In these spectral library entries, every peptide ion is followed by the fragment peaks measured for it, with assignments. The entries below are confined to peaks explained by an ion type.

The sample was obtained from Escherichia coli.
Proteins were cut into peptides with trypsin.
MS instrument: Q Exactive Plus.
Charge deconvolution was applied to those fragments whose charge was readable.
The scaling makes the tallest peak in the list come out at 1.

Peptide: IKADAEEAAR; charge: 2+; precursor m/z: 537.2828
175.119 <0.03> <y1>
242.186 <0.11> <b2>
313.224 <0.03> <b3>
317.193 <0.02> <y3>
428.252 <0.01> <b4>
446.237 <0.03> <y4>
472.229 <0.04> <y9-NH3^2>
575.274 <0.04> <y5>
646.314 <0.17> <y6>
761.343 <0.21> <y7>
832.379 <1.00> <y8>
960.474 <0.58> <y9>
1073.559 <0.54> <parent>
P(correct): 0.99

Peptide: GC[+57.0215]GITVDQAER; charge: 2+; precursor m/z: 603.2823
101.071 <0.04> <Imm-Q>
173.092 <0.02> <int(AE-CO)>
175.119 <0.07> <y1>
190.065 <0.07> <a2>
201.087 <0.02> <int(AE)>
218.059 <0.20> <b2>
272.159 <0.02> <int(GIT)>
275.081 <0.37> <b3>
360.170 <0.13> <a4>
388.165 <0.04> <b4>
503.255 <0.09> <y4>
594.278 <0.02> <parent-H2O^2>
618.284 <0.19> <y5>
717.352 <0.22> <y6>
818.400 <1.00> <y7>
931.478 <0.06> <y8>
988.503 <0.47> <y9>
P(correct): 0.99

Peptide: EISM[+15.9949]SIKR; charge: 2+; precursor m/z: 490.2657
175.119 <0.06> <y1>
215.139 <0.67> <a2>
303.214 <0.11> <y2>
425.742 <0.09> <y7^2>
458.266 <0.07> <parent-CH4SO^2>
503.330 <0.18> <y4>
586.368 <0.04> <y5-CH4SO>
673.398 <0.31> <y6-CH4SO>
737.400 <1.00> <y6>
979.528 <0.83> <parent>
P(correct): 0.99

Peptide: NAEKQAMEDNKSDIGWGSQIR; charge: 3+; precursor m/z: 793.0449
158.092 <0.03> <a2>
175.119 <0.03> <y1>
186.087 <0.06> <b2>
315.130 <0.04> <b3>
560.312 <0.04> <y5>
731.321 <0.04> <b13^2>
746.394 <0.02> <y6>
803.414 <0.18> <y7>
916.489 <0.04> <y8>
989.426 <0.01> <a9>
1017.421 <0.02> <b9>
1031.512 <0.11> <y9>
1031.985 <0.03> <y18^2>
1118.553 <0.11> <y10>
1360.691 <0.05> <y12>
1806.843 <0.05> <y16>
1934.892 <0.08> <y17>
2377.113 <1.00> <parent>
P(correct): 0.99

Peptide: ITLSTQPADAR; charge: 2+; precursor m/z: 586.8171
101.071 <0.02> <Imm-Q>
175.118 <0.09> <y1>
187.144 <0.43> <a2>
197.128 <0.31> <b2-H2O>
201.123 <0.08> <int(LS)>
215.139 <0.51> <b2>
230.113 <0.04> <int(TQ)>
246.156 <0.41> <y2>
284.159 <0.03> <int(TLS-H2O)>
302.172 <0.04> <int(TLS)>
310.212 <0.21> <b3-H2O>
370.688 <0.04> <y7-H2O^2>
529.273 <1.00> <y5>
640.304 <0.06> <y6-NH3>
657.329 <0.27> <y6>
758.376 <0.50> <y7>
845.408 <0.96> <y8>
958.491 <0.77> <y9>
1059.536 <0.25> <y10>
P(correct): 0.99

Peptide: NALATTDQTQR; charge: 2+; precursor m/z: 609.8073
158.093 <0.26> <a2>
186.088 <0.44> <b2>
271.177 <0.07> <a3>
299.172 <0.50> <b3>
425.200 <0.07> <y7^2>
532.279 <0.05> <y4>
647.308 <0.07> <y5>
748.354 <0.37> <y6>
849.410 <0.59> <y7>
920.441 <1.00> <y8>
1033.525 <0.21> <y9>
P(correct): 0.99